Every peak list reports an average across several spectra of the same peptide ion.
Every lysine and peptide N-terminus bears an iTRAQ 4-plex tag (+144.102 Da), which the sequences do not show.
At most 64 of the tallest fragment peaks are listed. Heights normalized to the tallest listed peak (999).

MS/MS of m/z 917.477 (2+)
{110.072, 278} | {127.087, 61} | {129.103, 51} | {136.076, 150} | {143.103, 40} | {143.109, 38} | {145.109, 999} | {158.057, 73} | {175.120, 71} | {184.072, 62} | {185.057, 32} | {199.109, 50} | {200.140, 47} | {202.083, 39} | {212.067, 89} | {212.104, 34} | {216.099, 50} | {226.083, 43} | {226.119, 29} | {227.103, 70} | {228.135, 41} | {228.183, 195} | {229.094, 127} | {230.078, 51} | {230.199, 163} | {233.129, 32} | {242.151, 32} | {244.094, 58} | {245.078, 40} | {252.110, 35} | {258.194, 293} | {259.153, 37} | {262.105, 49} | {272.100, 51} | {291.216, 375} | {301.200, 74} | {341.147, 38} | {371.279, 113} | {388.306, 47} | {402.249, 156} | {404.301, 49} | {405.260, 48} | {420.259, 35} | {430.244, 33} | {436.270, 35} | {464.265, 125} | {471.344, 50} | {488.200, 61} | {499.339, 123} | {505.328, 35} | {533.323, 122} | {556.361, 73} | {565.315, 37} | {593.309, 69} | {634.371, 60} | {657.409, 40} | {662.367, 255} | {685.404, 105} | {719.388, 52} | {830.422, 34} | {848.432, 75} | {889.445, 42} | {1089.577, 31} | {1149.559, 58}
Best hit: ILQGEPYKEPENE
Match probability: 99%
Modifications: only the fixed ones
Elemental formula: C76[13C]6H128N18[15N]2O27
Share of listed intensity explained: 48%
Cleavages seen: 8 of 12
Order not shown by the fragments: P6-Y7, K8-E9, P10-E11, N12-E13
Assigned peaks: 262.105 is y2; 488.200 is y4; 889.445 is y6; 1149.559 is y8; 258.194 is b1; 371.279 is b2; 499.339 is b3; 556.361 is b4; 685.404 is b5; 244.094 is y2-H2O; 245.078 is y2-NH3; 230.199 is a1; 471.344 is a3; 657.409 is a5; 341.147 is internal-PEN; 533.323 is internal-PYK; 565.315 is internal-YKE; 662.367 is internal-EPYK; 136.076 is imm(Y); 145.109 is cleaved tag

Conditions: Organism(s): Plasmodium falciparum. The spectra were recorded with HCD fragmentation.